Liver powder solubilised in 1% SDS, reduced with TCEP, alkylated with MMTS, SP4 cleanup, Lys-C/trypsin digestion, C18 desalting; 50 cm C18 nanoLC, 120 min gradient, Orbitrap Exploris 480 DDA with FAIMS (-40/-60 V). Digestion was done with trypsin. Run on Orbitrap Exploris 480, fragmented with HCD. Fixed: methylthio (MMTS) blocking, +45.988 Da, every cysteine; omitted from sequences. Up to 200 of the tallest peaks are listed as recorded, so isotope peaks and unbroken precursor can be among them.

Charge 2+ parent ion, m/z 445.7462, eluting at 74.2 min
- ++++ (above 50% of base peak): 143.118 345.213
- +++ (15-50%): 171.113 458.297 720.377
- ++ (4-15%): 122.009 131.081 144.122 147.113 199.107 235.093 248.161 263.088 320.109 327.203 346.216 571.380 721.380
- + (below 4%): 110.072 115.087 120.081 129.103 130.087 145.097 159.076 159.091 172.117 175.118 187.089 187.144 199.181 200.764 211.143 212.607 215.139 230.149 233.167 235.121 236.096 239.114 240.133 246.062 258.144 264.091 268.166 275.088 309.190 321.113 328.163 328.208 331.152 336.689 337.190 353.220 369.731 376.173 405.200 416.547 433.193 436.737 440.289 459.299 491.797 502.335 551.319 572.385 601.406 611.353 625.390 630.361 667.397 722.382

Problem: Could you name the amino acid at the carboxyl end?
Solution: The residue is lysine (K).

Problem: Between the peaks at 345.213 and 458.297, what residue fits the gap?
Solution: Observed 113.084, residue mass 113.084, matched to leucine or isoleucine (L/I).

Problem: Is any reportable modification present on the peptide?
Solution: No modification to report.

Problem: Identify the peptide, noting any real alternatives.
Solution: GLCIIPTK 99%

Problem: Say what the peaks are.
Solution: 147.113 y1+, 248.161 y2+, 345.213 y3+, 458.297 y4+, 571.380 y5+, 720.377 y6+, 171.113 b2+, 320.109 b3+, 433.193 b4+, 129.103 y1-H2O+, 130.087 y1-NH3+, 230.149 y2-H2O+, 327.203 y3-H2O+, 440.289 y4-H2O+, 143.118 a2+, 405.200 a4+, 436.737 precursor-H2O++, 199.107 int(PT), 211.143 int(IP), 235.093 int(LC-CO), 263.088 int(LC), 376.173 int(LCI), 144.122 a2+ iso1, 172.117 b2+ iso1, 236.096 int(LC-CO) iso1, 264.091 int(LC) iso1, 321.113 b3+ iso1, 328.208 y3-H2O+ iso1, 346.216 y3+ iso1, 459.299 y4+ iso1, 572.385 y5+ iso1, 721.380 y6+ iso1, 722.382 y6+ iso2